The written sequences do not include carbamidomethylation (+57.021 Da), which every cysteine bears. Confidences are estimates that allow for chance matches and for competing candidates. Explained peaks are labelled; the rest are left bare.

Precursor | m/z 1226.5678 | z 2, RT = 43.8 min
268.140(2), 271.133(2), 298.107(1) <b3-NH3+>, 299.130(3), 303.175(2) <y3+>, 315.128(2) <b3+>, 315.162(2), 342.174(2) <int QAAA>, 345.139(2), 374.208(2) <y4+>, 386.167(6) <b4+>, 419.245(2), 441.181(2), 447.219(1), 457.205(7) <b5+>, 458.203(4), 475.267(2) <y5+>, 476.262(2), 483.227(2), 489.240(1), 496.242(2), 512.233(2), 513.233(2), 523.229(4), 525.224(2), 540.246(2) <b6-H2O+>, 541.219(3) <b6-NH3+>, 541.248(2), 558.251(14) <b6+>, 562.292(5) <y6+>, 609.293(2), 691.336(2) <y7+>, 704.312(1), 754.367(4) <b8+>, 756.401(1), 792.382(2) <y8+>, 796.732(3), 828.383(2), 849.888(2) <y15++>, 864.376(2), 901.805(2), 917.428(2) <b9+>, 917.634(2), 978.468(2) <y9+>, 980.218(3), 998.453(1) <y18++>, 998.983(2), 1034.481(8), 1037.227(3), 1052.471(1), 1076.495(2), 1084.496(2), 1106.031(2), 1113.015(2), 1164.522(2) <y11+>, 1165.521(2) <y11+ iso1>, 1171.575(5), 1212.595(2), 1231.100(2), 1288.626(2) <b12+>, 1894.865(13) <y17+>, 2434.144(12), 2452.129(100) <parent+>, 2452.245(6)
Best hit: DQAAATPVYEEIEGWTESTAGAR (prob. 99%)
Modifications: none; Calculated monoisotopic mass: 2451.1190 Da; Share of listed intensity explained: 64%; Bonds covered: 14 of 22; Organism: Caulobacter vibrioides; Precursor neutral mass: 2451.121 Da; Residues the ladder does not order: D1-A3, P7-V8, E10-I12, E13-G14, G21-R23

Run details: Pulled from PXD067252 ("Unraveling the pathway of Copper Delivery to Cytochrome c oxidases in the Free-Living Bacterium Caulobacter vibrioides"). Organism: Caulobacter vibrioides NA1000. Recorded for this sample: strain: NA1000; material: whole cells. For digestion, trypsin was used. Tandem mass spectra were obtained on timsTOF Pro.